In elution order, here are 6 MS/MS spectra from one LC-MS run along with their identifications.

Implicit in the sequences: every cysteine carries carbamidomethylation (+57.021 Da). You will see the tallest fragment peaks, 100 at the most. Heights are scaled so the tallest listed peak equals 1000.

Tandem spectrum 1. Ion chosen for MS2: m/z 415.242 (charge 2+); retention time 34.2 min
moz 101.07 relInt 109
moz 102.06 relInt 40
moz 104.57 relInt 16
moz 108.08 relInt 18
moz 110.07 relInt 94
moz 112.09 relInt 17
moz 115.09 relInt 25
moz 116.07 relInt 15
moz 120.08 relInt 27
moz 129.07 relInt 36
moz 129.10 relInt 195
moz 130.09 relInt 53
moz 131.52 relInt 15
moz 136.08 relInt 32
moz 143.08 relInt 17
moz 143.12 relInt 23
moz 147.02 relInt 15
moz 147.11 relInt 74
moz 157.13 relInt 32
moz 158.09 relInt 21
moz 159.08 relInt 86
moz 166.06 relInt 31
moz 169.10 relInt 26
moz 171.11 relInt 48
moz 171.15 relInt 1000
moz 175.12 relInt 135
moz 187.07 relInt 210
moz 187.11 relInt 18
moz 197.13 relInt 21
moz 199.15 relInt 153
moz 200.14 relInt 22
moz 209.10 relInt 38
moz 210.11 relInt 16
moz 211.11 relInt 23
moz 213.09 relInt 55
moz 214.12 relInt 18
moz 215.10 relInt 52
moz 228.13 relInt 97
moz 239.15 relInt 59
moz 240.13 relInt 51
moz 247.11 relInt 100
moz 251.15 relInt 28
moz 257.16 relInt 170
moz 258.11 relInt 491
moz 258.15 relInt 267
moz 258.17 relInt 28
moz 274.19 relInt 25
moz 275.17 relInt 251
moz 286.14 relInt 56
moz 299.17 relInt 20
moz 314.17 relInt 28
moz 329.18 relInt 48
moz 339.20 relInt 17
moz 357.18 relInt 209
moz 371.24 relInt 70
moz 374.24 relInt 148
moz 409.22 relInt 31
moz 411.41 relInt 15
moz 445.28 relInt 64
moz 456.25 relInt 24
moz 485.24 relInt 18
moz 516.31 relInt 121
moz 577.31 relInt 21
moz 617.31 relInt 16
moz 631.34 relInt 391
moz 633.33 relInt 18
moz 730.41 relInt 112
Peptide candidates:
1. VVDAAVQK, high, 99%
Theoretical neutral mass: 828.4705 Da | Order taken from the database: none
Assignments: immonium Q = 101.07, int AA-CO = 115.09, y1-H2O = 129.10, y1-NH3 = 130.09, int AA = 143.08, int AV-CO = 143.12, y1 = 147.11, int DA-CO = 159.08, int AV = 171.11, a2 = 171.15, int DA = 187.07, int VD-CO = 187.11, b2 = 199.15, int VQ-CO = 200.14, int VD = 215.10, int VQ = 228.13, y2-H2O = 257.16, int DAA = 258.11, y2-NH3 = 258.15, y2 = 275.17, int VDA = 286.14, b3 = 314.17, int VDAA = 357.18, y3 = 374.24, y4 = 445.28, b5 = 456.25, y5 = 516.31, y6 = 631.34, y7 = 730.41

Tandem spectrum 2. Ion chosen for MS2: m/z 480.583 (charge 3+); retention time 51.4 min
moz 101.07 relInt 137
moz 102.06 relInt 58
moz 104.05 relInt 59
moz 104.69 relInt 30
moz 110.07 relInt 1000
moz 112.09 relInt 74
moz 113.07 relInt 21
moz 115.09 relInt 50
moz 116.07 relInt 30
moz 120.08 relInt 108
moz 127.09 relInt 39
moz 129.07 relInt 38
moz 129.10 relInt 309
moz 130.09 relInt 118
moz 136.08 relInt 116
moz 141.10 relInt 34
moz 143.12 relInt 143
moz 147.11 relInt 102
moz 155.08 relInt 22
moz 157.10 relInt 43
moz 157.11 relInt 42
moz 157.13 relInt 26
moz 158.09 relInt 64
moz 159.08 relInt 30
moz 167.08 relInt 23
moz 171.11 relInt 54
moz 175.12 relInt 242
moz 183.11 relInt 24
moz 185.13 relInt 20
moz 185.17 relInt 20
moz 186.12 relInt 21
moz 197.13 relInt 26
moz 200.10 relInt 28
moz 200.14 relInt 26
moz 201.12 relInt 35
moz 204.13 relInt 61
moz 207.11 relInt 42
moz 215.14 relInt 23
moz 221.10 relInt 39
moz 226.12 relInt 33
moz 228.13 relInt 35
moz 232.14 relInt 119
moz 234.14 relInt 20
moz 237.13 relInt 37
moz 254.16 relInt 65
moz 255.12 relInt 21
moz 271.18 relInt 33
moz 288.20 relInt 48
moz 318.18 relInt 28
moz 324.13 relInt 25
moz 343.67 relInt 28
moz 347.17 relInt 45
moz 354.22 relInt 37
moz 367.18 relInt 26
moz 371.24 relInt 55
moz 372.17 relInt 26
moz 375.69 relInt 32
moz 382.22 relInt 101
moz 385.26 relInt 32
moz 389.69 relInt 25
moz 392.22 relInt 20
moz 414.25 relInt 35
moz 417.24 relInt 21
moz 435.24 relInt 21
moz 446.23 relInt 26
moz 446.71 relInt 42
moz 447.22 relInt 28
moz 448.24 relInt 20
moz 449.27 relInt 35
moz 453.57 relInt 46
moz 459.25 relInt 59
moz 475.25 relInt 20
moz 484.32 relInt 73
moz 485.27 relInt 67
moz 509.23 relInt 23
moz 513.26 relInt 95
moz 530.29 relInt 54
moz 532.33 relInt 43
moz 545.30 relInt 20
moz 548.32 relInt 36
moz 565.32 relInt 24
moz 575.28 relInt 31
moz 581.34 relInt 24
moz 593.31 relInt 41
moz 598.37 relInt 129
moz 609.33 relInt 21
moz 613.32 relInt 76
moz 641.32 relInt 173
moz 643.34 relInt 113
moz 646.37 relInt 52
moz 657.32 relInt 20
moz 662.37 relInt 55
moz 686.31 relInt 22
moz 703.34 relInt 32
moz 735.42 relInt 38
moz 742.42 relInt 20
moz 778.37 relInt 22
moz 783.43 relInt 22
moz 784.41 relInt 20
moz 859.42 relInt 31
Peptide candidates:
1. RPQMQHNLM(+15.99)LR, high, 98%
Theoretical neutral mass: 1438.7286 Da | Order taken from the database: R1-P2
Assignments: immonium Q = 101.07, immonium M = 104.05, immonium H = 110.07, immonium R-NH3 = 112.09, y1-H2O = 157.11, y1-NH3 = 158.09, y1 = 175.12, b2-NH3 = 237.13, b2 = 254.16, y2-NH3 = 271.18, y2 = 288.20, a3 = 354.22, y3-CH4SO = 371.24, b3 = 382.22, b6^2+ = 389.69, y3 = 435.24, b7^2+ = 446.71, parent-CH4SO^3+ = 459.25, y4-CH4SO = 484.32, a4 = 485.27, b4 = 513.26, y4 = 548.32, y5-CH4SO = 598.37, a5 = 613.32, b5 = 641.32, y5 = 662.37, b6 = 778.37

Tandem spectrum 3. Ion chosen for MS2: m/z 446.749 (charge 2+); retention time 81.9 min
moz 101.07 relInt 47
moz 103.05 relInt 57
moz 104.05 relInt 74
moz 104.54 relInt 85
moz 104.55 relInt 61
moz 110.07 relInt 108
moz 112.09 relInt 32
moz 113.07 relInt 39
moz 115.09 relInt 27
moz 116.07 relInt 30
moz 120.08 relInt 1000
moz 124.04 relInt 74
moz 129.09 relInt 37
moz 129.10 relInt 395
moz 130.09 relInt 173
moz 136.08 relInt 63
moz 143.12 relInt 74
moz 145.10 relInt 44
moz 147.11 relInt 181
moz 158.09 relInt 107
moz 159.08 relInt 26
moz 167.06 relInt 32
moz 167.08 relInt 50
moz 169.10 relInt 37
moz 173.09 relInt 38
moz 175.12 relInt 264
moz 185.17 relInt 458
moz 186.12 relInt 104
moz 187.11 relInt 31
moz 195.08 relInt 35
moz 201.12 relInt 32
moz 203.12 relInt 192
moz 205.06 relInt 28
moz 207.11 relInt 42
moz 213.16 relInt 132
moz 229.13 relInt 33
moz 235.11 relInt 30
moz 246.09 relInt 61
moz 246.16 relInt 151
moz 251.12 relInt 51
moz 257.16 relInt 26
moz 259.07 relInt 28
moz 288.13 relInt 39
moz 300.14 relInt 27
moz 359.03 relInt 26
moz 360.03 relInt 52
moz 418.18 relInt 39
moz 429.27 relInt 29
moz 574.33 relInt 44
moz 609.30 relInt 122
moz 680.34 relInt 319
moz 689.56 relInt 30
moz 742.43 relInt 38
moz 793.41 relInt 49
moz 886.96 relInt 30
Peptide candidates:
1. VIASFEAR, high, 99%
Theoretical neutral mass: 891.4814 Da | Order taken from the database: S4-E6
Assignments: immonium R-NH3 = 112.09, immonium F = 120.08, y1-NH3 = 158.09, int AS = 159.08, y1 = 175.12, a2 = 185.17, int SF-CO = 207.11, b2 = 213.16, y2-NH3 = 229.13, int SF = 235.11, y2 = 246.16, y5 = 609.30, y6 = 680.34, y7 = 793.41

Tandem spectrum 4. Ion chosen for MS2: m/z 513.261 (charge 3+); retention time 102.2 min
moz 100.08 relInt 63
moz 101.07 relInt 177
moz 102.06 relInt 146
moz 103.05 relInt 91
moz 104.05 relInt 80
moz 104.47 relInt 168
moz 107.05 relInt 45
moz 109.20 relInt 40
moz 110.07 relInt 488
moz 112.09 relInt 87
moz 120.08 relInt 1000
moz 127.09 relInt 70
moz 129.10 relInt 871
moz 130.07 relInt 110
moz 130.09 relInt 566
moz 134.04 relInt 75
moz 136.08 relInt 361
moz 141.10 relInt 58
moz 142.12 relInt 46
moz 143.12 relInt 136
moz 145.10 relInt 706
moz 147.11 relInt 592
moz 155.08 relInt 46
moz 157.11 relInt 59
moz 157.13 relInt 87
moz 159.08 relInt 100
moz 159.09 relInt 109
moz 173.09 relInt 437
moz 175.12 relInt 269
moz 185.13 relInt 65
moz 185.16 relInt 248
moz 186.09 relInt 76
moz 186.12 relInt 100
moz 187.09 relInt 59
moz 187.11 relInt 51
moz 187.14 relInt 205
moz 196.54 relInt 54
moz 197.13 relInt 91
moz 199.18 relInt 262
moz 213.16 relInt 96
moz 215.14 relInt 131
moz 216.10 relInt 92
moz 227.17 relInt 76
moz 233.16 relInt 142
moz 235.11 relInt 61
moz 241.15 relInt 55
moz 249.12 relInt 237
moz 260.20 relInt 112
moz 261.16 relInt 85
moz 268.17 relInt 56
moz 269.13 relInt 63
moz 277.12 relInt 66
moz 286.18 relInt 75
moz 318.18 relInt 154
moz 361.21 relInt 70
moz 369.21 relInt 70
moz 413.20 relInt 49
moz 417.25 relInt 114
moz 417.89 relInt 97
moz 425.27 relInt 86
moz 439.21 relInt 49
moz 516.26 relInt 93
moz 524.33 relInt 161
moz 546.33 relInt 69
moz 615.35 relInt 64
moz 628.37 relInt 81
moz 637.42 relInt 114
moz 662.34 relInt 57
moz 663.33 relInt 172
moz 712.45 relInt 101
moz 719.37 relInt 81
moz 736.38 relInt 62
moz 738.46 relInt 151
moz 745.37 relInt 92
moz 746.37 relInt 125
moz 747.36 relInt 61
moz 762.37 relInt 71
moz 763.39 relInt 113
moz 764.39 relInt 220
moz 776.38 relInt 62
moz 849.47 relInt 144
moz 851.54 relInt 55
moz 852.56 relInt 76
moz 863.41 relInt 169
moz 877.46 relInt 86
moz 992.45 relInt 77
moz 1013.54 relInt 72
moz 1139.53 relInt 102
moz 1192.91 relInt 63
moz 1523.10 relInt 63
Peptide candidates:
1. TAIIFESDDGKVDK, high, 99%
Theoretical neutral mass: 1536.7672 Da | Order taken from the database: T1-A2, G10-K11, V12-D13
Assignments: immonium E = 102.06, immonium F = 120.08, y1-H2O = 129.10, y1-NH3 = 130.09, a2 = 145.10, y1 = 147.11, b2-H2O = 155.08, b2 = 173.09, b3-H2O = 268.17, b3 = 286.18, y3 = 361.21, b5 = 546.33, y7 = 776.38, y8 = 863.41, b9 = 992.45, y10 = 1139.53

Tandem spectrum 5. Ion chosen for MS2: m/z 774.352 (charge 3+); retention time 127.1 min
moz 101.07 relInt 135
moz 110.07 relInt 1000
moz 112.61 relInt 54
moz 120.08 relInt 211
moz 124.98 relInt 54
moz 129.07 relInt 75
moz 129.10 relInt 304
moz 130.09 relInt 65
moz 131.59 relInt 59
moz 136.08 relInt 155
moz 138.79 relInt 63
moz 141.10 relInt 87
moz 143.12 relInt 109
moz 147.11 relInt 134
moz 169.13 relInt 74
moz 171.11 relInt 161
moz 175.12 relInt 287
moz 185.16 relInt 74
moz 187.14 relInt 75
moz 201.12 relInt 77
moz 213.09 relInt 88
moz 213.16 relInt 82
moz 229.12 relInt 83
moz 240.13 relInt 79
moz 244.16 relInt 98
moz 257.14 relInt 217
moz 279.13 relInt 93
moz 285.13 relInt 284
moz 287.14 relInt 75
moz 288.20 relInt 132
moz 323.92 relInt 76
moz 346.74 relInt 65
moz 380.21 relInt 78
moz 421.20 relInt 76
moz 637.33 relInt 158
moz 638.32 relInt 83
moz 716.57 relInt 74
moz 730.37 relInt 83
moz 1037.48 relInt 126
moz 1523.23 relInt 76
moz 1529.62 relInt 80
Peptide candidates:
1. HFLNQVCTHM(+15.99)ADVDYGEIR, fairly high, 90%
Theoretical neutral mass: 2320.0365 Da | Order taken from the database: H1-F2, L3-M10, A11-D14, Y15-E17
Assignments: immonium Q = 101.07, immonium H = 110.07, immonium F = 120.08, immonium Y = 136.08, y1 = 175.12, a2 = 257.14, b2 = 285.13, y2 = 288.20, b3-H2O = 380.21, y5 = 637.33, y9 = 1037.48

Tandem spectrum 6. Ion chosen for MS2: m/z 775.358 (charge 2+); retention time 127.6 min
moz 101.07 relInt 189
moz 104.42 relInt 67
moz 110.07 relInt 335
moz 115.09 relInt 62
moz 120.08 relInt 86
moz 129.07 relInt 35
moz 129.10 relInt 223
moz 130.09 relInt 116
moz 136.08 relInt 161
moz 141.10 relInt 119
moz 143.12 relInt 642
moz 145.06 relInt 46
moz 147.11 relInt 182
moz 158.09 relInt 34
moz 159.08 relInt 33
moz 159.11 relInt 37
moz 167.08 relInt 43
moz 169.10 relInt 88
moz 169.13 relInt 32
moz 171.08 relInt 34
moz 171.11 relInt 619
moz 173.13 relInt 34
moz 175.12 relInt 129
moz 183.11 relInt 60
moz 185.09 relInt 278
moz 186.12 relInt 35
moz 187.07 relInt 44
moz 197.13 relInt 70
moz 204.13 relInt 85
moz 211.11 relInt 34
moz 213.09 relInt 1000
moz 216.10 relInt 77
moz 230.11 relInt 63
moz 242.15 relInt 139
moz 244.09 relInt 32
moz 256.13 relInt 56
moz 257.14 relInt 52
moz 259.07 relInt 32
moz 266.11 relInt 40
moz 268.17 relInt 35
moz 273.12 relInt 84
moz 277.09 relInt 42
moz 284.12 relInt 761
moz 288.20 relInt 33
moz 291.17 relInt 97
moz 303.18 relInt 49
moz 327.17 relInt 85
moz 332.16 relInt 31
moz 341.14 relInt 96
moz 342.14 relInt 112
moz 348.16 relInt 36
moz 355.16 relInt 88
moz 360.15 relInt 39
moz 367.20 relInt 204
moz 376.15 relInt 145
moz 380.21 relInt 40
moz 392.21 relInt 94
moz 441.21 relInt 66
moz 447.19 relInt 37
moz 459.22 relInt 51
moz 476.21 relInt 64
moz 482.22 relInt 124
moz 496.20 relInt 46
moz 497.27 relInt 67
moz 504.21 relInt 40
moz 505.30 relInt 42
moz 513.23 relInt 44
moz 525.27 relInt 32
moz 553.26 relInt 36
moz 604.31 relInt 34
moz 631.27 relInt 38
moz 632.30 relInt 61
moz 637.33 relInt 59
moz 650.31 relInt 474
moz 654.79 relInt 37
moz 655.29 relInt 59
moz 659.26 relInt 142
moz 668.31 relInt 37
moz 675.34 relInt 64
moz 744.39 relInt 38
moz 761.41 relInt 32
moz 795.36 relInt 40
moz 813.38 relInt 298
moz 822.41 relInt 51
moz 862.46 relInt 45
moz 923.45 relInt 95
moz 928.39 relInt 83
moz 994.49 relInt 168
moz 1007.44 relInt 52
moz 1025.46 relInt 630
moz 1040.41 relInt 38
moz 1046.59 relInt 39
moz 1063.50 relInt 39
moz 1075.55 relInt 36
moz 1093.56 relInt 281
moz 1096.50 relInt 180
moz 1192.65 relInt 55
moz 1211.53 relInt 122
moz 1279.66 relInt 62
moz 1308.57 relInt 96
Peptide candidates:
1. GIAPDAPDYPADGYK, high, 98%
Theoretical neutral mass: 1548.7096 Da | Order taken from the database: G1-I2, G13-Y14
Assignments: y1-H2O = 129.10, y1-NH3 = 130.09, immonium Y = 136.08, a2 = 143.12, y1 = 147.11, b2 = 171.11, b3 = 242.15, int ADG = 244.09, int APD = 284.12, int YPA = 332.16, int PADG = 341.14, int APDA = 355.16, y3 = 367.20, int PDY = 376.15, int APDY = 447.19, y4 = 482.22, int PDAPD = 496.20, a6 = 497.27, int PADGY = 504.21, y9^2+ = 513.23, b6 = 525.27, y5 = 553.26, b7-H2O = 604.31, y6-H2O = 632.30, y6 = 650.31, y12^2+ = 654.79, y12^2+ M+1 = 655.29, y7-H2O = 795.36, y7 = 813.38, y8 = 928.39, y9-H2O = 1007.44, y9 = 1025.46, y10 = 1096.50, y11 = 1211.53, y12 = 1308.57

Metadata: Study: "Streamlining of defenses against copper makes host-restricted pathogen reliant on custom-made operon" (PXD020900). Sample species: Bordetella bronchiseptica. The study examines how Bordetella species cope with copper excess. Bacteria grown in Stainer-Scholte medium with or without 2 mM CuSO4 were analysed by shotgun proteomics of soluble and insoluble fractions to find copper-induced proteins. Sample conditions: material: cells; medium: Stainer-Scholte medium. The proteins had been digested by trypsin. Data acquired on Q Exactive.